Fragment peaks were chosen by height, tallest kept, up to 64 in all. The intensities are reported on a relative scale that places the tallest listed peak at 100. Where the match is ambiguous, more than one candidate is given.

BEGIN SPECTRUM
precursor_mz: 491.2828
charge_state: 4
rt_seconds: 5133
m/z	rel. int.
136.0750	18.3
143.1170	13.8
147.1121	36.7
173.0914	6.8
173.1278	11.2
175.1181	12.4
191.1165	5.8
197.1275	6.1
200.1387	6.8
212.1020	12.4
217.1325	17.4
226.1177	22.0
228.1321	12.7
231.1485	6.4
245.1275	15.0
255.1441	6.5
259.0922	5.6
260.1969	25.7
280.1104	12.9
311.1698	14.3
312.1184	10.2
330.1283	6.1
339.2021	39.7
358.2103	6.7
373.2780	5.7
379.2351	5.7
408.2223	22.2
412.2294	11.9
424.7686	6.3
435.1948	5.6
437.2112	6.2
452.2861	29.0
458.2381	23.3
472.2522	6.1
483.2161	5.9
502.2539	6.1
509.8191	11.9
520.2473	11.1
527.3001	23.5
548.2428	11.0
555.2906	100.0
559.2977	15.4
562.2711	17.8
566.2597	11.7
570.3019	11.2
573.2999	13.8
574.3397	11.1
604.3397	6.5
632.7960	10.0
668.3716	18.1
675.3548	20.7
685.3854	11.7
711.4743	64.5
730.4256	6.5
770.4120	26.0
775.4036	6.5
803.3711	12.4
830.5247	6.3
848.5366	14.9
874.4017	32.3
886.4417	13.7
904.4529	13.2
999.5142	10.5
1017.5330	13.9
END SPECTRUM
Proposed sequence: EAKPFIEEAVHPQIIIK
Probability correct: 0.99
Close rivals: none close
Mods: none
Molecular formula: C92H148N22O25
Monoisotopic mass: 1961.0986 Da
Intensity explained: 45%
Bonds covered: 8 of 16
Observed mass: 1961.102 Da
Order not fixed by the main ion series: E1-F5, I6-E7, A9-V10, P12-I14
Annotated peaks:
147.11  y1+
173.09  a2+
260.20  y2+
311.17  b3-H2O+
312.12  internal EEA-H2O
330.13  internal EEA
339.20  internal PQI
358.21  internal PFI
373.28  y3+
408.22  b7++
424.77  y7++
437.21  internal EAVH
452.29  internal PQII
509.82  y9++
555.29  b5-H2O+
573.30  b5+
574.34  y10++
668.37  b6-H2O+
711.47  y6+
848.54  y7+

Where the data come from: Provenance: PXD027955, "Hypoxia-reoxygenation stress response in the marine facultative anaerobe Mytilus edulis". The sample material stems from Mytilus edulis. Experimental condition: material: digestive gland mitochondria; extract: phosphoprotein enrichment; treatment: normoxic control. The proteins had been digested by trypsin. Recorded on Q Exactive.